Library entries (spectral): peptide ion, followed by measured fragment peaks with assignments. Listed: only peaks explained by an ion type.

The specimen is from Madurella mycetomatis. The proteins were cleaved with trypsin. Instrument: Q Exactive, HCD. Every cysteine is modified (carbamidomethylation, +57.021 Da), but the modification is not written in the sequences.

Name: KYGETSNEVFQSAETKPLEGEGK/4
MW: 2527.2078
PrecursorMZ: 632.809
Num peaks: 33
147.113 7 y1
159.076 8 internal-SA
204.134 24 y2
230.150 13 internal-TK
244.093 7 internal-NE
276.134 20 internal-FQ
288.119 7 internal-GET
340.187 7 internal-PLE
390.199 22 y4
478.230 8 b4
501.230 8 y5-H2O
519.242 16 y5
526.252 12 internal-PLEGE
579.277 7 b5
623.318 12 y12²⁺
648.297 8 b6-H2O
666.308 8 b6
678.838 12 y13-NH3²⁺
679.340 13 y13-NH3²⁺+i
711.367 9 y7-H2O
729.378 100 y7
760.882 8 y14²⁺
763.325 7 b7-NH3
780.352 22 b7
857.471 15 y8
881.399 9 a8
892.374 8 b8-NH3
909.395 45 b8
958.522 17 y9
1008.466 13 b9
1087.562 8 y10
1158.598 8 y11
1245.638 16 y12
How sure: almost certain

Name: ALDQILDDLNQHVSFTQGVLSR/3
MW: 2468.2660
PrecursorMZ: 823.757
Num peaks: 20
157.134 49 a2
175.119 13 y1
185.129 39 b2
201.123 11 internal-LS
229.119 16 internal-LD
244.093 48 internal-DQ
300.155 12 b3
344.146 20 internal-LDD
357.177 34 internal-LDQ
428.212 22 b4
457.232 10 internal-ILDD
523.289 21 b5-H2O
531.330 12 y5
793.427 13 y14²⁺
907.503 19 y8
964.990 11 y17²⁺
994.533 100 y9
1093.608 67 y10
1230.653 43 y11
1358.723 19 y12
How sure: highly likely